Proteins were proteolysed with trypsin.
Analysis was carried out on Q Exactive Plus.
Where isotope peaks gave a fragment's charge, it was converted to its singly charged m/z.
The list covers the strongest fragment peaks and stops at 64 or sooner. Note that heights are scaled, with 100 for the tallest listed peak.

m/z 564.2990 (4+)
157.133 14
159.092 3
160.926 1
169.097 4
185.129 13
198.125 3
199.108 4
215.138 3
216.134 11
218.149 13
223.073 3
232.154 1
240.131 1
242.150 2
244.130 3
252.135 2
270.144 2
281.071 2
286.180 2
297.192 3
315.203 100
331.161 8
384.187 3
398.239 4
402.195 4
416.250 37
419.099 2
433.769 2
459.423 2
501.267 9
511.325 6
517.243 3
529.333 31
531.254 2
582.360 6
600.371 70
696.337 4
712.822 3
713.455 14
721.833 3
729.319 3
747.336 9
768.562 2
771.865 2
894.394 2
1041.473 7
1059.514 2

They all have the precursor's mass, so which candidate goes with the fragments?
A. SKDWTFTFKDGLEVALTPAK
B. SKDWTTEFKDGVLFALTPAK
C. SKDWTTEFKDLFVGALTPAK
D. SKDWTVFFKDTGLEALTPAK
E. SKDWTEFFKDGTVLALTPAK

E, i.e. SKDWTEFFKDGTVLALTPAK.

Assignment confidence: 99%
Marked peaks:
  157.13 int LA-28
  159.09 Imm-W
  169.10 int PA
  185.13 int LA
  198.13 b2-18
  199.11 b2-17
  215.14 int LT
  216.13 b2
  218.15 y2
  244.13 int KD
  252.14 int TPA-18
  270.14 int TPA
  297.19 y3-18
  315.20 y3
  331.16 b3
  398.24 y4-18
  402.20 int KDGT
  416.25 y4
  511.33 y5-18
  517.24 b4
  529.33 y5
  531.25 int KDWT
  582.36 y6-18
  600.37 y6
  712.82 b12-18(2+)
  713.46 y7
  721.83 b12(2+)
  729.32 b6-18
  747.34 b6
  894.39 b7
  1041.47 b8